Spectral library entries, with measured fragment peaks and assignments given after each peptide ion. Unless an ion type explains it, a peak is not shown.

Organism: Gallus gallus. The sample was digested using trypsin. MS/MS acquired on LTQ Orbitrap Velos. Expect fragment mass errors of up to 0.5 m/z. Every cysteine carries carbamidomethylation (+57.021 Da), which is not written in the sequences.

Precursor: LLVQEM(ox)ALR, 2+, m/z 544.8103
227.1:401 b2,288.3:78 y2,326.1:110 b3,359.2:90 y3,382.3:69 y6++,432.0:999 y7++,454.3:76 b4,506.3:120 y4,617.4:60 y5-H2O,635.4:346 y5
636.4:154 y5 iso1,713.4:51 b6-NH3,730.4:86 b6,763.5:539 y6,764.5:237 y6 iso1,862.5:578 y7,863.6:303 y7 iso1
Probability correct: 0.99